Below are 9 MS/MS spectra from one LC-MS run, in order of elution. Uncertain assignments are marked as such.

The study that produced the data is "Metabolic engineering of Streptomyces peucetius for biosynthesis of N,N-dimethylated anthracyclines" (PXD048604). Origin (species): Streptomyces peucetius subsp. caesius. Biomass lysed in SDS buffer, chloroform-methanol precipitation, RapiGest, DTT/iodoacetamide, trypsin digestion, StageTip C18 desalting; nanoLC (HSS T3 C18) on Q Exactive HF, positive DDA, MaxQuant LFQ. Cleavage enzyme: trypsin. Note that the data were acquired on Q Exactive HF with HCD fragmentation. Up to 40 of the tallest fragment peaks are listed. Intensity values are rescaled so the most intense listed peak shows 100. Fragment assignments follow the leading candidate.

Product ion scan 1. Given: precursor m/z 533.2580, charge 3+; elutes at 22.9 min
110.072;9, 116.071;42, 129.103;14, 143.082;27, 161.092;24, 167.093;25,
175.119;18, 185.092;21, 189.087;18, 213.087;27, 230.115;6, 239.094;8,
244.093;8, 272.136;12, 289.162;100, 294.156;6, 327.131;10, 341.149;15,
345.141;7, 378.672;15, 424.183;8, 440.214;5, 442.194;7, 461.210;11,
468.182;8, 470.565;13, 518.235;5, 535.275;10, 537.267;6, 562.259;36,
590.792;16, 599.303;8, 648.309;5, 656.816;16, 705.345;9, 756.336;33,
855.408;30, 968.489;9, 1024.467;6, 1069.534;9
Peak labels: 175.119 [y1 +R] | 289.162 [y2 +N] | 461.210 [y4 +GD] | 562.259 [y5 +T] | 756.336 [y6 +H[Carbamidomethyl]] | 378.672 [y6^2] | 855.408 [y7 +V] | 968.489 [y8 +I] | 1069.534 [y9 +T] | 535.275 [y9^2] | 599.303 [y10^2 +Q] | 656.816 [y11^2 +D] | 705.345 [y12^2 +P] | 470.565 [y12^3] | 189.087 [b2 +ST] | 272.136 [y2-NH3] | 590.792 [y10-NH3^2] | 648.309 [y11-NH3^2] | 161.092 [a2] | 185.092 [internal PD-CO] | 213.087 [internal PD] | 230.115 [internal QT] | 244.093 [internal DQ] | 294.156 [internal VH[Carbamidomethyl]] | 327.131 [internal DQT-H2O] | 341.149 [internal PDQ] | 345.141 [internal DQT] | 442.194 [internal TPDQ] | 468.182 [internal H[Carbamidomethyl]TGD] | 110.072 [imm. H]
Proposed sequence: STPDQTIVH[Carbamidomethyl]TGDNR (moderate)

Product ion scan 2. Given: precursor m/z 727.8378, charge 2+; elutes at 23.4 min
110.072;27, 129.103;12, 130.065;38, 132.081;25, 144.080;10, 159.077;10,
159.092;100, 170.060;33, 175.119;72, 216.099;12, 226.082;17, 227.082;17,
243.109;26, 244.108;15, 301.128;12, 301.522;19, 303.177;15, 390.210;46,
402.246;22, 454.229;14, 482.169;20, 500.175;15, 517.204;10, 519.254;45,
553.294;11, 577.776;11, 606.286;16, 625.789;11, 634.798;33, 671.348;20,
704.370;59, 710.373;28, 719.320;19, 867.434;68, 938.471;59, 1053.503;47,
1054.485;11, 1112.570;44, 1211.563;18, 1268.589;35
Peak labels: 175.119 [y1 +R] | 303.177 [y2 +Q] | 390.210 [y3 +S] | 519.254 [y4 +E] | 704.370 [y5 +K[Carbamidomethyl]] | 867.434 [y6 +Y] | 938.471 [y7 +A] | 1053.503 [y8 +D] | 577.776 [y9^2 +T] | 1211.563 [y10 +G] | 606.286 [y10^2] | 1268.589 [y11 +G] | 634.798 [y11^2] | 244.108 [b2 +WG] | 301.128 [b3 +G] | 517.204 [b5 +TD] | 625.789 [y11-H2O^2] | 719.320 [parent-NH3^2] | 159.077 [internal GT] | 216.099 [internal SQ] | 159.092 [imm. W]
Proposed sequence: WGGTDAYK[Carbamidomethyl]ESQR (moderate)

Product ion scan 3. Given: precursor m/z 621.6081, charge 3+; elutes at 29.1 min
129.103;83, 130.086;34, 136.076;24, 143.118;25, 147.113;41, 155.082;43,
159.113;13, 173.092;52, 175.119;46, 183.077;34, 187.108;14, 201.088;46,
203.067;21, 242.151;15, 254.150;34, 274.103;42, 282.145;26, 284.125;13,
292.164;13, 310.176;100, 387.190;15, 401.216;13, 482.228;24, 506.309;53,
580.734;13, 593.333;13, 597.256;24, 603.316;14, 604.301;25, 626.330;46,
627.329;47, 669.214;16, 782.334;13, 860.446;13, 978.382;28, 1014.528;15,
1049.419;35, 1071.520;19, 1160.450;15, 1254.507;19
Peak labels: 147.113 [y1 +K] | 310.176 [y2 +Y] | 482.228 [y4 +GD] | 597.256 [y5 +N[Deamidated]] | 978.382 [y8 +HDE] | 1049.419 [y9 +A] | 782.334 [y14^2] | 201.088 [b2 +EA] | 387.190 [b4 +VS] | 129.103 [y1-H2O] | 130.086 [y1-NH3] | 292.164 [y2-H2O] | 1160.450 [y10-NH3] | 580.734 [y10-NH3^2] | 183.077 [b2-H2O] | 282.145 [b3-H2O] | 173.092 [a2] | 159.113 [internal VS-CO] | 187.108 [internal VS] | 203.067 [internal SD] | 242.151 [internal LQ] | 274.103 [internal SDA] | 136.076 [imm. Y]
Proposed sequence: EAVSDALQAHDEN[Deamidated]GDYK (very high)
Calculated mass: 1861.7966 Da; Stretches of unproven order: E1-A2, D5-Q8, H10-E12, G14-D15

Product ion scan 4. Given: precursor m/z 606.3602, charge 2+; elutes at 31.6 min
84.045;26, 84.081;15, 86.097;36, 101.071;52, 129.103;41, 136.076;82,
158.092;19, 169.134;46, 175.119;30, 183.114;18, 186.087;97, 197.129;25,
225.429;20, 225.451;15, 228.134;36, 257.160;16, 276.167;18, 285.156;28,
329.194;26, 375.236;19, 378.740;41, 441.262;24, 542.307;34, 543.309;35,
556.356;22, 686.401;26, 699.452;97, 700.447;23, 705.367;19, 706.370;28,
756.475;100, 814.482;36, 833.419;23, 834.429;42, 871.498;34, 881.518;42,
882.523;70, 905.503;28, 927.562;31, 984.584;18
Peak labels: 175.119 [y1 +R] | 276.167 [y2 +T] | 375.236 [y3 +V] | 699.452 [y6 +PVK] | 814.482 [y7 +D] | 927.562 [y8 +I] | 186.087 [b2 +[Carbamidomethyl]-AG] | 285.156 [b3 +V] | 101.071 [a1] | 158.092 [a2] | 257.160 [a3] | 84.081 [imm. K-NH3] | 86.097 [imm. L/I]
Proposed sequence: [Carbamidomethyl]-AGVIDPVKVTR (low); or AGVIDPVK[Carbamidomethyl]VTR (very low)
Too few site-determining ions to place the modification firmly.

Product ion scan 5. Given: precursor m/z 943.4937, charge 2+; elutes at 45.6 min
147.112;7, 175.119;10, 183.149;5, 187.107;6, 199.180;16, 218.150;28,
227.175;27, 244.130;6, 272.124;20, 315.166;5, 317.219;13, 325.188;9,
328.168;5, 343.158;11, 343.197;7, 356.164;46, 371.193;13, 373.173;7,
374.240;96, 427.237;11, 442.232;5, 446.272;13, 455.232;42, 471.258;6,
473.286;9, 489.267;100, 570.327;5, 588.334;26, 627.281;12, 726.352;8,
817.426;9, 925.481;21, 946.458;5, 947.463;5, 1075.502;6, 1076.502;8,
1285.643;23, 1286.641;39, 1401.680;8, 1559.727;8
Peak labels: 175.119 [y1 +R] | 473.286 [y4 +QAV] | 946.458 [y9] | 1075.502 [y10 +E] | 1285.643 [y12 +PI] | 227.175 [b2 +LL] | 199.180 [a2] | 947.463 [y9 isotope] | 1076.502 [y10 isotope] | 1286.641 [y12 isotope]
Proposed sequence: LLVSADPIEEGTADQAVR picked at isotope +2 (high)
Calculated mass: 1882.9636 Da; Stretches of unproven order: V3-D6, P7-I8, E10-D14, Q15-V17

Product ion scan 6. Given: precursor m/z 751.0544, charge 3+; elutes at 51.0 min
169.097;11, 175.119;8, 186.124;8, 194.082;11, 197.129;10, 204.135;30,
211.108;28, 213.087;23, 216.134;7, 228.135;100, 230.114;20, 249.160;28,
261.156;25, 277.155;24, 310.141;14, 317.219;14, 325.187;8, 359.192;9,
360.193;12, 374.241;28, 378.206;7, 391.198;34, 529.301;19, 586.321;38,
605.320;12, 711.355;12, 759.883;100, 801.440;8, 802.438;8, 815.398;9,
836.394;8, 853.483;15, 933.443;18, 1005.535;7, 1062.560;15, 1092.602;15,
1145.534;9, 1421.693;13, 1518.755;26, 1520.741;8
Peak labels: 204.135 [y1 +K[Carbamidomethyl]] | 261.156 [y2 +G] | 374.241 [y3 +L] | 586.321 [y5 +PD] | 801.440 [y7 +SK] | 1005.535 [y9 +GF] | 1062.560 [y10 +G] | 1421.693 [y13 +PDF] | 711.355 [y13^2] | 1518.755 [y14 +P] | 759.883 [y14^2] | 228.135 [b2 +VQ] | 391.198 [b3 +Y] | 186.124 [y1-H2O] | 815.398 [y15-NH3^2] | 211.108 [b2-NH3] | 213.087 [internal PD] | 216.134 [internal SK] | 230.114 [internal TQ] | 249.160 [internal YL-CO] | 277.155 [internal YL] | 310.141 [internal PPD]
Proposed sequence: VQYLTQPPDFGGFSKPDLGK[Carbamidomethyl] (low); or VQYLTQPPDFGGFSK[Carbamidomethyl]PDLGK (very low); or VQYLTQPPDFGGFSKPD[Carbamidomethyl]LGK (very low)
Too few site-determining ions to place the modification firmly.

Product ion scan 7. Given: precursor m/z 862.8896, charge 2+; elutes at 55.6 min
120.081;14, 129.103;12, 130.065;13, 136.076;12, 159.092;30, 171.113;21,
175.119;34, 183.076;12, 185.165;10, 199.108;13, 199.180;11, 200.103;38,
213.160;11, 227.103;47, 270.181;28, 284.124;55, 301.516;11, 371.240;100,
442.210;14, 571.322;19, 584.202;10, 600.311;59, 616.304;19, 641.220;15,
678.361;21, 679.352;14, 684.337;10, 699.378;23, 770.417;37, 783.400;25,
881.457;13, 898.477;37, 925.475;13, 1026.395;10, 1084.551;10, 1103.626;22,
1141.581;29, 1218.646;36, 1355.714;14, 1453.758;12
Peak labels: 175.119 [y1 +R] | 371.240 [y3 +PV] | 600.311 [y6 +GGD] | 699.378 [y7 +V] | 770.417 [y8 +A] | 898.477 [y9 +Q] | 1084.551 [y10 +W] | 1141.581 [y11 +G] | 684.337 [y13^2 +PE] | 584.202 [b5] | 641.220 [b6 +G] | 1026.395 [b9 +WQA] | 881.457 [y9-NH3] | 171.113 [internal AV] | 199.108 [internal PE-CO] | 200.103 [internal QA] | 227.103 [internal PE] | 284.124 [internal PEG] | 159.092 [imm. W]
Proposed sequence: C[Pyro-carbamidomethyl]VDPEGWQAVGGDPVR (moderate)

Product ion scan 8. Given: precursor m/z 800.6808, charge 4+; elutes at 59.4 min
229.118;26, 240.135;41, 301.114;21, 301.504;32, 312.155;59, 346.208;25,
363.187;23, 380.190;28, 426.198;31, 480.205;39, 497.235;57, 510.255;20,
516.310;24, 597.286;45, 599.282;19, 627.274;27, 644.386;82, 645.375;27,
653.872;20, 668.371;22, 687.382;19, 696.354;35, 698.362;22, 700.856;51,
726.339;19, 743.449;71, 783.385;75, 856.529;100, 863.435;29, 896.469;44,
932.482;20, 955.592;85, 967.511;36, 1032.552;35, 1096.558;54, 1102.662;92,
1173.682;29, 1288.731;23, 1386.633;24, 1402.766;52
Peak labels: 363.187 [y3 +SEK] | 510.255 [y4 +F] | 597.286 [y5 +S] | 696.354 [y6 +V] | 783.385 [y7 +S] | 896.469 [y8 +L] | 967.511 [y9 +A] | 1096.558 [y10 +E] | 240.135 [internal AAP]
Proposed sequence: GTPVITVKPNSAAVEAAPAAGTVEALSVSFSEK picked at isotope +1 (high)
Calculated mass: 3197.6820 Da; Stretches of unproven order: G1-V23, S31-K33

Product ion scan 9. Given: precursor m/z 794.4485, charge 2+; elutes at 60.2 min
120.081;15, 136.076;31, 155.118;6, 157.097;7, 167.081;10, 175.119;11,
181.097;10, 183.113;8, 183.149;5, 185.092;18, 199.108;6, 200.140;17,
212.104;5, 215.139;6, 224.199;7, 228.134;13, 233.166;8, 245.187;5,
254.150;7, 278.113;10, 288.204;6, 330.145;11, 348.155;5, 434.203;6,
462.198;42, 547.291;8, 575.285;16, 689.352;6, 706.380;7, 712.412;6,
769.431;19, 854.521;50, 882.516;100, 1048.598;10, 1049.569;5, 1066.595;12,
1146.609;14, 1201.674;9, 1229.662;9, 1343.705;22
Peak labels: 245.187 [y2 +IL] | 706.380 [y6] | 712.412 [b8] | 769.431 [b9 +G] | 882.516 [b10 +L] | 1066.595 [b12 +PS] | 1229.662 [b13 +Y] | 1343.705 [b14 +N] | 689.352 [y6-NH3] | 1048.598 [b12-H2O] | 1049.569 [b12-NH3] | 854.521 [a10] | 1201.674 [a13] | 157.097 [internal PS-CO] | 167.081 [internal PS-H2O] | 185.092 [internal PS] | 200.140 [internal NI-CO] | 228.134 [internal NI] | 278.113 [internal YN] | 330.145 [internal PSY-H2O] | 348.155 [internal PSY] | 462.198 [internal PSYN] | 575.285 [internal PSYNI] | 136.076 [imm. Y]
Proposed sequence: RGIGIGSAGLPSYNIL (high)
Calculated mass: 1586.8780 Da; Specificity: one end was not made by the enzyme; Stretches of unproven order: R1-A8, P11-S12